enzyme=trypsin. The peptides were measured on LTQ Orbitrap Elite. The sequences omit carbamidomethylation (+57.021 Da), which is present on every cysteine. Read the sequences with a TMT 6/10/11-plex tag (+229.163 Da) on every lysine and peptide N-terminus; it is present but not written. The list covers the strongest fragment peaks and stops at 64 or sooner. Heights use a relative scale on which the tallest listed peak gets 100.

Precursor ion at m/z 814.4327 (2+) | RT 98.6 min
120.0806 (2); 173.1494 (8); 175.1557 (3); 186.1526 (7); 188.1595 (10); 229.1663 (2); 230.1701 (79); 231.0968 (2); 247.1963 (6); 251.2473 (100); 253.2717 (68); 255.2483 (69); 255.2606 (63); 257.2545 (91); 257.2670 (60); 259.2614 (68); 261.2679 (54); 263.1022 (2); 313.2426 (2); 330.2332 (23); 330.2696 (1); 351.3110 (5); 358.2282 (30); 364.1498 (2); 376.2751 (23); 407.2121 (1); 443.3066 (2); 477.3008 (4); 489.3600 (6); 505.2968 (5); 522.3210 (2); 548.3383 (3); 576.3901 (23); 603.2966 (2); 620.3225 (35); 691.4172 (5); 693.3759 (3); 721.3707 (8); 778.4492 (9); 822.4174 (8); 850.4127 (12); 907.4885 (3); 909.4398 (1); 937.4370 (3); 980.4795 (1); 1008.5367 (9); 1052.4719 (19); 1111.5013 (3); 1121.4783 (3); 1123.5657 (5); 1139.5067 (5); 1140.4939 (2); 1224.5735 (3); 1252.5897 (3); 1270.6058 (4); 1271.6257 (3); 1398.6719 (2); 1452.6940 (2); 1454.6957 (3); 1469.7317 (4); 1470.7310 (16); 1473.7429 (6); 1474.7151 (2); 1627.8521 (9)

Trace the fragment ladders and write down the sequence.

Charge 2+ and m/z 814.4327 put the neutral mass of the precursor at 1626.851 Da.

Start at 19.018 (water plus a proton) and follow the y series from the C-terminus:
y1 376.2751: +357.2573 = K(+229.16)
y2 489.3600: +113.0849 = L/I
y3 576.3901: +87.0301 = S
y4 691.4172: +115.0271 = D
y5 778.4492: +87.0320 = S
y6 907.4885: +129.0393 = E
y7 1008.5367: +101.0482 = T
y8 1123.5657: +115.0290 = D
Going from the last y ion to the whole peptide (MH+): 504.29 = a gap consistent with F + Q, after taking off the terminal +229.16

b ions read from the N-terminal end; the starting point is a proton (1.007):
b1 358.2282: +357.2209 = Q with the terminal +229.16
b2 505.2968: +147.0686 = F
b3 620.3225: +115.0257 = D
b4 721.3707: +101.0482 = T
b5 850.4127: +129.0420 = E
b6 937.4370: +87.0243 = S
b7 1052.4719: +115.0349 = D
b8 1139.5067: +87.0348 = S
b9 1252.5897: +113.0830 = L/I
End of the b ladder to MH+ - H2O: 357.26 = K(+229.16)

Result: QFDTESDSLK, 1626.851 Da (calculated). These steps cannot tell L from I.

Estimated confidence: near certain
Ions assigned: {"376.2751": "y_1", "489.3600": "y_2", "576.3901": "y_3", "691.4172": "y_4", "778.4492": "y_5", "907.4885": "y_6", "1008.5367": "y_7", "1123.5657": "y_8", "358.2282": "b_1", "505.2968": "b_2", "620.3225": "b_3", "721.3707": "b_4", "850.4127": "b_5", "937.4370": "b_6", "1052.4719": "b_7", "1139.5067": "b_8", "1252.5897": "b_9", "603.2966": "b_3-NH3", "330.2332": "a_1", "477.3008": "a_2", "693.3759": "a_4", "822.4174": "a_5", "1111.5013": "a_8", "1627.8521": "precursor", "364.1498": "internal-FDT", "120.0806": "immonium F", "230.1701": "tag ion"}